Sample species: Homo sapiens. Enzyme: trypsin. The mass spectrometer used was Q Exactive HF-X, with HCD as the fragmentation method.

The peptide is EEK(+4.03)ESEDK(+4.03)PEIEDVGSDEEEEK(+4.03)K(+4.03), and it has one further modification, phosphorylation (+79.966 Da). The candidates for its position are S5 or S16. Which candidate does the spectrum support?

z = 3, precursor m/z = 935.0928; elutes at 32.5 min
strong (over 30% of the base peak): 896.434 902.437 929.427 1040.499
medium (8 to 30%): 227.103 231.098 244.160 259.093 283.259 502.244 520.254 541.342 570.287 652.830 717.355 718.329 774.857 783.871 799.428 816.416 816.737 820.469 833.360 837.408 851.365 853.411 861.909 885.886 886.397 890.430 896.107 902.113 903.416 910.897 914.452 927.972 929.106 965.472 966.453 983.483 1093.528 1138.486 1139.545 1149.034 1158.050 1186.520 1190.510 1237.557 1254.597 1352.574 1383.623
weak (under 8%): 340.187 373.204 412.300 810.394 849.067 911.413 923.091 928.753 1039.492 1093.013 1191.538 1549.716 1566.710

Checked against b13²⁺ at 783.871, b7 at 851.365 and y9 at 1138.486: S16 fits, no fit for S5. The site turns out to be S16: EEK(+4.03)ESEDK(+4.03)PEIEDVGS(+79.97)DEEEEK(+4.03)K(+4.03).

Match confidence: 99%
Ions assigned: 283.259 is y2 | 412.300 is y3 | 541.342 is y4 | 799.428 is y6 | 914.452 is y7 | 1138.486 is y9 | 1237.557 is y10 | 1352.574 is y11 | 910.897 is y15²⁺ | 849.067 is y21³⁺ | 259.093 is b2 | 520.254 is b4 | 851.365 is b7 | 983.483 is b8 | 1566.710 is b13 | 783.871 is b13²⁺ | 861.909 is b15²⁺ | 896.434 is y7-H2O | 1040.499 is y9-H3PO4 | 1139.545 is y10-H3PO4 | 570.287 is y10-H3PO4²⁺ | 1254.597 is y11-H3PO4 | 1383.623 is y12-H3PO4 | 927.972 is y16-H3PO4²⁺ | 1093.528 is y19-H3PO4²⁺ | 1158.050 is y20-H3PO4²⁺ | 373.204 is b3-H2O | 502.244 is b4-H2O | 718.329 is b6-H2O | 833.360 is b7-H2O | 965.472 is b8-H2O | 966.453 is b8-NH3 | 1191.538 is b10-H2O | 652.830 is b11-H2O²⁺ | 717.355 is b12-H2O²⁺ | 1549.716 is b13-NH3 | 774.857 is b13-H2O²⁺ | 853.411 is b15-NH3²⁺ | 231.098 is a2 | 902.437 is prec-H3PO4³⁺ | 929.106 is prec-H2O³⁺ | 929.427 is prec-NH3³⁺ | 227.103 is int(PE) | 340.187 is int(PEI)